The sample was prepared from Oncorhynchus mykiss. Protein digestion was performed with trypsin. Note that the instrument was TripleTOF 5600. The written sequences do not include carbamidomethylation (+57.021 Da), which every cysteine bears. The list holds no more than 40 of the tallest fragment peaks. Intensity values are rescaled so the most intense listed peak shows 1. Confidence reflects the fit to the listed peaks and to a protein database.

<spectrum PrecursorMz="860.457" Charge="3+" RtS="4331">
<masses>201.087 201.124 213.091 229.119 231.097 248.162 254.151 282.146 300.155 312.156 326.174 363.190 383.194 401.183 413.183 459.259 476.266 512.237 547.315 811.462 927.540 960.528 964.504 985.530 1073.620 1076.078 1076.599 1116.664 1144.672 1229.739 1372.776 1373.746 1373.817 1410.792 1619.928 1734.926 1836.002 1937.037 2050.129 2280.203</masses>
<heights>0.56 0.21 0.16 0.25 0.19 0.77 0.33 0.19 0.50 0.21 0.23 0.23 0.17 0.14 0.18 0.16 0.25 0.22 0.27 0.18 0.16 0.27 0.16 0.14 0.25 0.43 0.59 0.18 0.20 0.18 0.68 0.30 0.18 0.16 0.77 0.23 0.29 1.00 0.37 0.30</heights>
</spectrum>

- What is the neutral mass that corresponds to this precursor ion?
  It comes to 2578.349 Da, via (m/z − 1.00728) × 3.

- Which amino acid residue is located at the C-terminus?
  Lysine, symbol K.

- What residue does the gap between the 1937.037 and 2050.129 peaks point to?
  The spacing of 113.092 matches leucine or isoleucine (L/I), whose residue mass is 113.084.

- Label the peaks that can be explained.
  y2 at 248.162, y3 at 363.190, y4 at 476.266, y5 at 547.315, y9 at 927.540, y14 at 1619.928, y15 at 1734.926, y16 at 1836.002, y17 at 1937.037, y18 at 2050.129, y19^2 at 1076.078, y20 at 2280.203, b2 at 201.087, b3 at 300.155, y17-NH3^2 at 960.528, b3-H2O at 282.146, b5-H2O at 512.237, int VE-CO at 201.124, int VE at 229.119, int ET at 231.097, int DPL at 326.174

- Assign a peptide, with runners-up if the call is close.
  EAVETITTDPLYYRPVAIALDTK, secure

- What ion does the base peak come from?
  m/z 1937.037 is y17: the last 17 residues (TTDPLYYRPVAIALDTK), charge 1+.

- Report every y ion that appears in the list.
  y2, y3, y4, y5, y9, y14, y15, y16, y17, y18, y19 and y20.